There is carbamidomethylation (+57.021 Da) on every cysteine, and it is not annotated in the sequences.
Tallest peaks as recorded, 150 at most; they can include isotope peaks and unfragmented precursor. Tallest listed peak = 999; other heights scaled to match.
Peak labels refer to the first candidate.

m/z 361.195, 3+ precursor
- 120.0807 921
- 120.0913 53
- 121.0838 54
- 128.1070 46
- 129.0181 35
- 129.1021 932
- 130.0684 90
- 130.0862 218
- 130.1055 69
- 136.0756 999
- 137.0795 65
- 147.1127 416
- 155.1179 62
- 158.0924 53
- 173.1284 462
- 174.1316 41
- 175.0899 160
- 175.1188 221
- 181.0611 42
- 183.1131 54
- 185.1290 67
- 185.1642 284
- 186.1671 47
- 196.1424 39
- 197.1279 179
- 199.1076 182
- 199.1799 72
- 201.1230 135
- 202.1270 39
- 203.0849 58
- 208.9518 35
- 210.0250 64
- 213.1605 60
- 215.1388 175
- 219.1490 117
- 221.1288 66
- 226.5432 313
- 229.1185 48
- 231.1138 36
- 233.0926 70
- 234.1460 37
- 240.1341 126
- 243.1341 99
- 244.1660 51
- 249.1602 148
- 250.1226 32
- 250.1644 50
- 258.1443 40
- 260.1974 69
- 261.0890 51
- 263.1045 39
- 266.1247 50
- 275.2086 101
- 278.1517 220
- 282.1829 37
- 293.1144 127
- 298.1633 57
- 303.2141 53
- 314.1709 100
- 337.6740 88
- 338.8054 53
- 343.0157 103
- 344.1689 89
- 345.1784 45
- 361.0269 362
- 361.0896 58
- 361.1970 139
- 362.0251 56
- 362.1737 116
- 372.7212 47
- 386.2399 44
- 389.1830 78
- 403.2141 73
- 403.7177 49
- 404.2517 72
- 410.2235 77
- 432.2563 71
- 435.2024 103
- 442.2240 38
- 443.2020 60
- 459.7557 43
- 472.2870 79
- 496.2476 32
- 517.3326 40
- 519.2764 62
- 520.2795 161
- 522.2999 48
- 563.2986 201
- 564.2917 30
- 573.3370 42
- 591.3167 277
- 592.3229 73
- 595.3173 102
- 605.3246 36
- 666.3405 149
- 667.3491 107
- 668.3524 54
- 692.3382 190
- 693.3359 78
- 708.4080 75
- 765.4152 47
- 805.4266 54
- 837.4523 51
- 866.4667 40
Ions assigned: imm Y = 136.0756, imm Y 13C = 137.0795, y1-NH3 = 158.0924, y1 = 175.1188, a2 = 249.1602, a2 13C = 250.1644, parent(3+) = 361.1970, int EKM = 389.1830, y6(2+) = 403.2141, y6(2+) 13C = 403.7177, y3 = 435.2024, y7(2+) = 459.7557, b4 = 519.2764, y4 = 563.2986, y5 = 692.3382, y5 13C = 693.3359, y6 = 805.4266
Match: YILEKMER (almost certain)
Intensity explained: 21%
Bond coverage: 6 of 7
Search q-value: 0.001
Neutral mass: 1080.563 Da
Stretches of unproven order: M6-E7
Another precursor seems to contribute: IVTVFDEKK (3+, m/z 360.21): y1 = 147.1127, b2 = 213.1605, y2 = 275.2086, y3 = 404.2517, y5 = 666.3405, y6 = 765.4152, y7 = 866.4667

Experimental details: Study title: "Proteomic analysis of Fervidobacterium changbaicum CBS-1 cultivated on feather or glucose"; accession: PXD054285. organism=Fervidobacterium changbaicum. Conditions of this sample: strain: CBS-1; genome: CP026721. The sample was digested using trypsin. Analysis was carried out on Orbitrap Exploris 480.